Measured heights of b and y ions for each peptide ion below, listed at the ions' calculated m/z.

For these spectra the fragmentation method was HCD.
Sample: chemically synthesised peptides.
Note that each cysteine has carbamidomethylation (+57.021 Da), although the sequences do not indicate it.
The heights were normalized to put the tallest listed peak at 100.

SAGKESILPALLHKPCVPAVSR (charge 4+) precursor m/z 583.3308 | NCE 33
mz[159.08] = 8 "b2"
mz[175.12] = 6 "y1"
mz[216.10] = 2 "b3"
mz[262.15] = 3 "y2"
mz[265.16] = 30 "y5(2+)"
mz[337.18] = 2 "b7(2+)"
mz[344.19] = 4 "b4"
mz[361.22] = 6 "y3"
mz[384.21] = 1 "y10(3+)"
mz[393.72] = 3 "b8(2+)"
mz[432.26] = 10 "y4"
mz[442.25] = 7 "b9(2+)"
mz[443.23] = 12 "y8(2+)"
mz[459.60] = 5 "y12(3+)"
mz[473.24] = 9 "b5"
mz[477.77] = 3 "b10(2+)"
mz[483.28] = 4 "y13(3+)"
mz[507.28] = 15 "y9(2+)"
mz[515.63] = 65 "y14(3+)"
mz[529.31] = 76 "y5"
mz[553.32] = 6 "y15(3+)"
mz[560.27] = 16 "b6"
mz[568.32] = 2 "b16(3+)"
mz[575.81] = 32 "y10(2+)"
mz[628.38] = 13 "y6"
mz[632.35] = 21 "y11(2+)"
mz[659.38] = 1 "b13(2+)"
mz[673.35] = 74 "b7"
mz[688.90] = 22 "y12(2+)"
mz[690.39] = 3 "b20(3+)"
mz[724.41] = 24 "y13(2+)"
mz[724.75] = 2 "y20(3+)"
mz[772.94] = 100 "y14(2+)"
mz[786.44] = 33 "b8"
mz[829.48] = 3 "y15(2+)"
mz[885.46] = 82 "y8"
mz[954.53] = 8 "b10"
mz[1013.56] = 13 "y9"
mz[1067.61] = 2 "b11"
mz[1150.61] = 7 "y10"

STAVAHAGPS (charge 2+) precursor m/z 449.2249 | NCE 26
mz[106.05] = 10 "y1"
mz[189.09] = 55 "b2"
mz[203.10] = 15 "y2"
mz[260.12] = 17 "y3"
mz[319.67] = 2 "y7(2+)"
mz[331.16] = 6 "y4"
mz[348.18] = 1 "b8(2+)"
mz[355.19] = 11 "y8(2+)"
mz[359.19] = 6 "b4"
mz[396.70] = 3 "b9(2+)"
mz[405.71] = 8 "y9(2+)"
mz[430.23] = 1 "b5"
mz[468.22] = 12 "y5"
mz[539.26] = 43 "y6"
mz[638.33] = 45 "y7"
mz[695.35] = 8 "b8"
mz[709.36] = 100 "y8"
mz[810.41] = 2 "y9"

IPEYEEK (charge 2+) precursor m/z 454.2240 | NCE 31
mz[147.11] = 15 "y1"
mz[211.14] = 5 "b2"
mz[276.16] = 9 "y2"
mz[397.68] = 100 "y6(2+)"
mz[568.26] = 14 "y4"
mz[697.30] = 23 "y5"
mz[794.36] = 58 "y6"

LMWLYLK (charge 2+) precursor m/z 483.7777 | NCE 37
mz[147.11] = 100 "y1"
mz[245.13] = 6 "b2"
mz[260.20] = 35 "y2"
mz[423.26] = 41 "y3"
mz[431.21] = 19 "b3"
mz[536.34] = 22 "y4"
mz[722.42] = 28 "y5"
mz[853.46] = 10 "y6"